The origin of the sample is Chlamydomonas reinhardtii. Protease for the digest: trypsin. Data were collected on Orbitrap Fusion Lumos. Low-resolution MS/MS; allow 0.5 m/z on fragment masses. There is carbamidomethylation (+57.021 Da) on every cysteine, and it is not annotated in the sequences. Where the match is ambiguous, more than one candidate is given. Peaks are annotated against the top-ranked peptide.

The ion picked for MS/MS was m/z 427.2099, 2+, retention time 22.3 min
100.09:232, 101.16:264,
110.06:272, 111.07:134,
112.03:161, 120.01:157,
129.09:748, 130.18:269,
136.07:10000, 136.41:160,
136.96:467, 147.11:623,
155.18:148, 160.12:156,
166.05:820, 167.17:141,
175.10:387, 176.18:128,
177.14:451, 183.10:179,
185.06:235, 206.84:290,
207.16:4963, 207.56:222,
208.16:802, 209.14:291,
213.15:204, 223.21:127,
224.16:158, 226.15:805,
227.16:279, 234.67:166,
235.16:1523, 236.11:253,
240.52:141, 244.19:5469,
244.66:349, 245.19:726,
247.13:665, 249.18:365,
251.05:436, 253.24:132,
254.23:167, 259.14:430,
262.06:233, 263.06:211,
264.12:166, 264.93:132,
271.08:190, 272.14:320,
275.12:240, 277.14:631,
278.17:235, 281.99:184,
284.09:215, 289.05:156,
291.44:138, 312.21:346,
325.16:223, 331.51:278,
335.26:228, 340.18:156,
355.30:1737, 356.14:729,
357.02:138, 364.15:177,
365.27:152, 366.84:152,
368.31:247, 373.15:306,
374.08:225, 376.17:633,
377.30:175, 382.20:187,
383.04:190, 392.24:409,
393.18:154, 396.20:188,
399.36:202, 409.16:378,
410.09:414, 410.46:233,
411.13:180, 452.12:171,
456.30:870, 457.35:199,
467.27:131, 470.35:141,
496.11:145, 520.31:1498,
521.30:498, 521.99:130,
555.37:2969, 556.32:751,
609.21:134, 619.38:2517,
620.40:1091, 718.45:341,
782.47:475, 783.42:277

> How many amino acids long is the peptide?
7 residues in total.

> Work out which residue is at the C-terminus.
That is lysine (K).

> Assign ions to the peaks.
y1 147.11 | y2 244.19 | y4 520.31 | y5 619.38 | y6 782.47 | b2 235.16 | y2-H2O 226.15 | y3-H2O 355.30 | a2 207.16 | imm(Y) 136.07 | y4 M+1 521.30 | y5 M+1 620.40 | y6 M+1 783.42

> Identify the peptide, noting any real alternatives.
- AYVM(+15.99)EPK, confident, 99%